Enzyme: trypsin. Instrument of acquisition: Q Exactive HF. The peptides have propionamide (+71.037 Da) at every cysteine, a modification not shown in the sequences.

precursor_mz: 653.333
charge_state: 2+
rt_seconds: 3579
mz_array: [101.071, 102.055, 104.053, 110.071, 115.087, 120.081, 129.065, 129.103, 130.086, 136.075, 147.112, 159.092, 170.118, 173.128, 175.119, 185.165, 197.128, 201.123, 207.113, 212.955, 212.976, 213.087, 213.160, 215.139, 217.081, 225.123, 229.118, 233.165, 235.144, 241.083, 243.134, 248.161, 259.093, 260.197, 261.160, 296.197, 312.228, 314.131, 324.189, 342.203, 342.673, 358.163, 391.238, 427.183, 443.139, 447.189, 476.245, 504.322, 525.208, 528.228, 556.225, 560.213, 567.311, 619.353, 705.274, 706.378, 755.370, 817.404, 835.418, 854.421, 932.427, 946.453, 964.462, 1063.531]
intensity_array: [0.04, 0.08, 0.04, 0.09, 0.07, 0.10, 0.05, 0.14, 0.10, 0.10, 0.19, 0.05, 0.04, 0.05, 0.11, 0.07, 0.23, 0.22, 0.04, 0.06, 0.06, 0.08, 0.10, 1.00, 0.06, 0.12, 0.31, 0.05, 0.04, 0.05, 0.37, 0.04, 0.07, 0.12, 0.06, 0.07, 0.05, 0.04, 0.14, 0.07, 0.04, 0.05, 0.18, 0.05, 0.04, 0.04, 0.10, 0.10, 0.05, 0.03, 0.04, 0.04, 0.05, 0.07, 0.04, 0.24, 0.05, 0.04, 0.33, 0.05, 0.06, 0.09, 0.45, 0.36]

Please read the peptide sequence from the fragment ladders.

The neutral mass is 1304.651 Da for the 2+ precursor at m/z 653.333.

Starting from water plus a proton (19.018), the y series reads from the C-terminus:
y1 147.112: +128.094 = K
y2 260.197: +113.085 = L/I
y3 391.238: +131.041 = M
y4 504.322: +113.084 = L/I
y5 619.353: +115.031 = D
y6 706.378: +87.025 = S
y7 835.418: +129.040 = E
y8 964.462: +129.044 = E
y9 1063.531: +99.069 = V
From: last y ion; to: whole peptide (MH+); difference: 242.13 = a mass that would fit E + L/I, or K + N

b ladder, starting at 1.007 for a proton, read from the N-terminus:
b2 243.134: +242.127 = a mass that would fit E + L/I, or K + N
b3 342.203: +99.069 = V

Reading, N- to C-terminus: (242.127 Da)VEESDLMLK (unresolved stretches are given as masses). Each L may be isoleucine.

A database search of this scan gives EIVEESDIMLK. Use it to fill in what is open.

- EI: calculated 242.127, observed 242.127
Whole peptide: calculated 1304.653 Da, measured 1304.651.

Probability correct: 99%
What each peak is:
m/z 147.112: y1
m/z 260.197: y2
m/z 391.238: y3
m/z 504.322: y4
m/z 619.353: y5
m/z 706.378: y6
m/z 835.418: y7
m/z 964.462: y8
m/z 1063.531: y9
m/z 243.134: b2
m/z 342.203: b3
m/z 129.103: y1-H2O
m/z 130.086: y1-NH3
m/z 817.404: y7-H2O
m/z 946.453: y8-H2O
m/z 225.123: b2-H2O
m/z 324.189: b3-H2O
m/z 102.055: a1
m/z 215.139: a2
m/z 185.165: int(IV-CO)
m/z 201.123: int(VE-CO)
m/z 213.160: int(IV)
m/z 217.081: int(ES)
m/z 229.118: int(VE)
m/z 241.083: int(EE-H2O)
m/z 259.093: int(EE)
m/z 358.163: int(VEE)
m/z 447.189: int(SDIM)
m/z 104.053: imm M